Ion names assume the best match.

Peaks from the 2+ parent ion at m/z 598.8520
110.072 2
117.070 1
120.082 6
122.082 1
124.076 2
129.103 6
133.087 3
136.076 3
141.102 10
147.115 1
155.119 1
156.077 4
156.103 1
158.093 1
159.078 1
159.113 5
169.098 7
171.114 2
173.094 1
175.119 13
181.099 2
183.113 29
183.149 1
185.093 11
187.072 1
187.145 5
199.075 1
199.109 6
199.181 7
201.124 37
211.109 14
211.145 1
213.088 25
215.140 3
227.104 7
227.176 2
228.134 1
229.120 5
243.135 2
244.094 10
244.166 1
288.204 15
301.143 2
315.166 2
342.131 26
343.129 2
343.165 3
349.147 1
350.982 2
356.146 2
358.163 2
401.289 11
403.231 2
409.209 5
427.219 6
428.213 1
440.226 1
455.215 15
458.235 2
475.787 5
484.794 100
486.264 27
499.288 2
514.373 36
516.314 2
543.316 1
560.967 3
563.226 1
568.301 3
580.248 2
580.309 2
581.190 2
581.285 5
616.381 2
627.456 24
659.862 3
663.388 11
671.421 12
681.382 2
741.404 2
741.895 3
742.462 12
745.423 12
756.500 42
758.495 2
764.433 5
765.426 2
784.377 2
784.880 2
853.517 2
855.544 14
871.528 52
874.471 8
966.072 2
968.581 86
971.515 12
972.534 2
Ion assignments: {"175.119": "y(1)", "288.204": "y(2)", "401.289": "y(3)", "514.373": "y(4)", "627.456": "y(5)", "756.500": "y(6)", "871.528": "y(7)", "968.581": "y(8)", "484.794": "y(8)²⁺", "229.120": "b(2)", "158.093": "y(1)-NH3", "853.517": "y(7)-H2O", "475.787": "y(8)-H2O²⁺", "211.109": "b(2)-H2O", "201.124": "a(2)", "185.093": "PD-CO internal", "199.181": "II-CO internal", "213.088": "PD internal", "215.140": "EI-CO internal", "227.176": "II internal", "243.135": "EI internal", "342.131": "PDE internal", "358.163": "DEI internal", "455.215": "PDEI internal", "568.301": "PDEII internal", "681.382": "PDEIIL internal"}
Possible sequences:
#1 (ac)-SVPDEIILLR - 0.99
Modified residues: acetylation on the N-terminus | Formula: C54H93N13O17 | Monoisotopic mass: 1195.6812 Da | Share of listed intensity explained: 64% | Backbone bonds with an ion: 8 of 9 | Neutral mass: 1195.689 Da | Order not fixed by the main ion series: S1-V2

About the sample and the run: The sample is from Homo sapiens. Digest: trypsin. The fragmentation method was HCD.